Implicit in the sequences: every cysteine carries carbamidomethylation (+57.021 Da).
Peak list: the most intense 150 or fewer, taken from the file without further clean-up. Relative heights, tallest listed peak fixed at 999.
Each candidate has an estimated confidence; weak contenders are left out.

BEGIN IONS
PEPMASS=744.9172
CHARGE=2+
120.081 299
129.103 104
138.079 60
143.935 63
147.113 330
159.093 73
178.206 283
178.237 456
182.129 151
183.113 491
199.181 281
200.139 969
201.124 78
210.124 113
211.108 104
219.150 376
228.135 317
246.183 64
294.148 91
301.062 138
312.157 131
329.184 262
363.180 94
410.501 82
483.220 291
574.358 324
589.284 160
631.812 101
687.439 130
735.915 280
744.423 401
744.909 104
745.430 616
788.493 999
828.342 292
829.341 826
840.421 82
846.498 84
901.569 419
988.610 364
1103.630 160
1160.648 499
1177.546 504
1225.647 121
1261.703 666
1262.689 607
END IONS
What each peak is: y(1)-H2O (129.10); y(1) (147.11); internal-VT-H2O (183.11); a(2) (200.14); internal-VT (201.12); b(2)-H2O (210.12); b(2)-NH3 (211.11); b(2) (228.14); y(2) (246.18); b(3)-NH3 (312.16); b(3) (329.18); b(5)-H2O (483.22); y(5) (574.36); y(6) (687.44); precursor-H2O 2+ (735.92); y(7) (788.49); y(8) (901.57); y(9) (988.61); y(10) (1103.63); y(11) (1160.65); b(12)-H2O (1225.65); y(12) (1261.70)
Possible peptides: {"QVTGN[Deamidated]SITITNLVK": "99%"}
Formula: C64H113N17O23; Precursor error: +0.2 ppm; Matched intensity: 54%; Bond coverage: 10 of 13; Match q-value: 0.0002; Protein match: Hemolin (LOC113502124, A0A7E5WF33); Protein's organism: Trichoplusia ni; Measured neutral mass: 1487.820 Da; Order not shown by the fragments: Q1-V2, T10-L12

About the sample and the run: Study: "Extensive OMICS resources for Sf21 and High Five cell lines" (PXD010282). The study covers Spodoptera frugiperda and Trichoplusia ni. Recorded for this sample: strain: High Five; material: cells; extract: tryptic peptides, high pH reversed-phase prefractionated; method: MaxQuant Andromeda peak list, HCD FTMS. The peptides come from proteins digested with trypsin. Fragment peaks have been charge-reduced to 1+ wherever their charge could be determined.